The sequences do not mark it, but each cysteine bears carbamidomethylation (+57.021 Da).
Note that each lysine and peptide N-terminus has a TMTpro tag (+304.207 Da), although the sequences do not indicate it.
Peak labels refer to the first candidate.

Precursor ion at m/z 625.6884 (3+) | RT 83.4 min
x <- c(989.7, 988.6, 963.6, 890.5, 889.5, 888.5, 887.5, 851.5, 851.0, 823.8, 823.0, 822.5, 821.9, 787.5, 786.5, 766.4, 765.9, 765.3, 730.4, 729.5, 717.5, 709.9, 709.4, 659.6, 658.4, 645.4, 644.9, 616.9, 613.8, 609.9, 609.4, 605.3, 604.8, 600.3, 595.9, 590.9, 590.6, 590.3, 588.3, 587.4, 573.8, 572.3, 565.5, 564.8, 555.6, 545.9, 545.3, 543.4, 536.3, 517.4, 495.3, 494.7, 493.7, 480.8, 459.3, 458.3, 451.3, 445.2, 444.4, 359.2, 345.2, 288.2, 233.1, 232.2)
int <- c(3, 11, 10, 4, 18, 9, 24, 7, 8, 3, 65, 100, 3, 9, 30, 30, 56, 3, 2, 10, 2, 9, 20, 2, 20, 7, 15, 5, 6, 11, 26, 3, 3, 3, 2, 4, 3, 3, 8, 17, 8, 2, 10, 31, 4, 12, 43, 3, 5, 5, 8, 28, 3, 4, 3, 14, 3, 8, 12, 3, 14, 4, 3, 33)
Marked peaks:
232.2  y2
345.2  y3
444.4  y9++
458.3  y4
459.3  y4 iso1
493.7  y10++
517.4  b2
536.3  b8-H2O++
545.3  b8++
564.8  b9-H2O++
587.4  y5
609.4  b10++
658.4  y6
659.6  y6 iso1
709.4  b12++
717.5  b4
729.5  y7
730.4  y7 iso1
765.9  b13++
786.5  y8
787.5  y8 iso1
822.5  b14++
851.0  b15++
887.5  y9
888.5  y9 iso1
889.5  b6
890.5  b6 iso1
988.6  b7
989.7  b7 iso1
Best match: LVAEGDVTGAAEILGR - 99%
Modified residues: only the fixed ones | Molecular formula: C75[13C]7H140N20[15N]2O27 | Error: -0.0 ppm | Backbone bonds with an ion: 12 of 15 | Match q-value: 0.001

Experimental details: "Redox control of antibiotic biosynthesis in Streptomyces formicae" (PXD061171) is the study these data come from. Species: Streptomyces formicae. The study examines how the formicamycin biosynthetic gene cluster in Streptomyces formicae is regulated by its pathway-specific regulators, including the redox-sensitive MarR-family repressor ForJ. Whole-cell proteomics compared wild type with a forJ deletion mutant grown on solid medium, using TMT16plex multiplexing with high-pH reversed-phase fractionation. Recorded for this sample: material: whole-cell biomass; medium: SFM agar; time: 5 days growth. Digestion: trypsin. Fragmentation was carried out by CID, with Orbitrap Eclipse as the instrument. Fragment m/z values are accurate only to about 0.5.